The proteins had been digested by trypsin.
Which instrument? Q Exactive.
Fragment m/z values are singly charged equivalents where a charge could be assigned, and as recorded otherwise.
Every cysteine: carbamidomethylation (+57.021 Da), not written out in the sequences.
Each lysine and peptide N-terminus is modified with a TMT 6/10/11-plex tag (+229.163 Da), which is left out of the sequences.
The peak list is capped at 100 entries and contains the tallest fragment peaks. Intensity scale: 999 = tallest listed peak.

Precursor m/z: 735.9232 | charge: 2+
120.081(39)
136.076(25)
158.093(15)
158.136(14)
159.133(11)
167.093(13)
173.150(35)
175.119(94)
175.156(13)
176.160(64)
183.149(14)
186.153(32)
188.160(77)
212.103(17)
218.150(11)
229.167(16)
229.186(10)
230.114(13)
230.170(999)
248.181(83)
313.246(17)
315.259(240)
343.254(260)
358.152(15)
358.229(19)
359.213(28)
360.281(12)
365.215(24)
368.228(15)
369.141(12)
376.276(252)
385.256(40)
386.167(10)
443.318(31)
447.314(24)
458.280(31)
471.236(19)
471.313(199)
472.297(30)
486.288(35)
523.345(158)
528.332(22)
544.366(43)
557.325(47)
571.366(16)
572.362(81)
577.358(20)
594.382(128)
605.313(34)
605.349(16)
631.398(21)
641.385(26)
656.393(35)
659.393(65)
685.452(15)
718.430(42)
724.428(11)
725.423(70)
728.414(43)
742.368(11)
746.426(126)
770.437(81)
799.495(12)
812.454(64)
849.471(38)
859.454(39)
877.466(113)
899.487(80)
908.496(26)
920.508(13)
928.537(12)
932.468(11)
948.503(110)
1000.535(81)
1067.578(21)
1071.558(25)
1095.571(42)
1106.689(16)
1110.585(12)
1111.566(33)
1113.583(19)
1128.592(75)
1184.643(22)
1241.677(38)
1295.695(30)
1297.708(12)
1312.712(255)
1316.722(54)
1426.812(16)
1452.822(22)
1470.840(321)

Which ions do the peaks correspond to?
imm. F 120.081; tag ion 230.170; a1 315.259; b1 343.254; y1 376.276; a2 443.318; b2 471.313; y2 523.345; a3 544.366; b3 572.362; y3-NH3 577.358; y3 594.382; a4 631.398; b4-H2O 641.385; b4 659.393; y5 812.454; a6 849.471; b6-H2O 859.454; b6 877.466; y6 899.487; a7 920.508; b7 948.503; y7 1000.535; a8 1067.578; b8 1095.571; y8-H2O 1110.585; y8-NH3 1111.566; y8 1128.592; p 1470.840

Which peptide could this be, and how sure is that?
IQTSAM[Oxidation]AFK
Reliability: 0.99